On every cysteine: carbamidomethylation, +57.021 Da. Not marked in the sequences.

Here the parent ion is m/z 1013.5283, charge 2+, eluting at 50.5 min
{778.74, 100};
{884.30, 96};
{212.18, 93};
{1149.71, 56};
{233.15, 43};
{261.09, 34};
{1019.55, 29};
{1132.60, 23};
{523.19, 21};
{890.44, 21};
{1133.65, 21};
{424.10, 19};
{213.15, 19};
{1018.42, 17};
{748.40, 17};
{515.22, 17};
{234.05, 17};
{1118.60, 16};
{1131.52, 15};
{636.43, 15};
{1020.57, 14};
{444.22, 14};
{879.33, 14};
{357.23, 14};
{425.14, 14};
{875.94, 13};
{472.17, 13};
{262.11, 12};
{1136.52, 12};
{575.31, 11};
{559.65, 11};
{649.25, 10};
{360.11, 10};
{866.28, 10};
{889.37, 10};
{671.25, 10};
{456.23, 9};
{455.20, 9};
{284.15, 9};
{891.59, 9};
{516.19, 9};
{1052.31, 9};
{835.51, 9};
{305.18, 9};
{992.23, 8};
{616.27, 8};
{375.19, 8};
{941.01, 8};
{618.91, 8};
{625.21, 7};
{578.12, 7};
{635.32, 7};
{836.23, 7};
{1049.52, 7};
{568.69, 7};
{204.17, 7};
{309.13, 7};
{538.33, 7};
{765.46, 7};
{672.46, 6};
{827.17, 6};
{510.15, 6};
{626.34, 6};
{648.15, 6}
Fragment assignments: 204.17 y2; 233.15 a2; 261.09 b2; 305.18 y3; 444.22 a4; 455.20 b4-NH3; 472.17 b4; 515.22 y5; 648.15 y11 2+; 671.25 y6; 889.37 y8; 1018.42 y9; 1131.52 y10
Rank 1: FLPNPYYIESMRPLTGK - fairly confident, 90%
Molecular formula: C95H144N22O25S | Backbone bonds with an ion: 10 of 16 | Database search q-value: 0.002 | Protein: Nucleotide-binding protein YvcJ (yvcJ, O06973) | Protein positions: 196-212 | Residues the ladder does not order: F1-L2, P3-N4, P5-Y6, S10-M11, P13-L14, G16-K17

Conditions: The sample analysed here came from Bacillus subtilis subsp. subtilis NCIB 3610 = ATCC 6051 = DSM 10. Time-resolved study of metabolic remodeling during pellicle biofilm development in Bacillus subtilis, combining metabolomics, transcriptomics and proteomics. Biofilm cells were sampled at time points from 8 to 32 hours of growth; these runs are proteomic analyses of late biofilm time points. Conditions of this sample: strain: NCIB 3610; material: pellicle biofilm cells; time: 32 h. The digest was prepared with trypsin. Ion dissociation was performed by HCD. The fragment scans are low resolution (about ±0.5 m/z).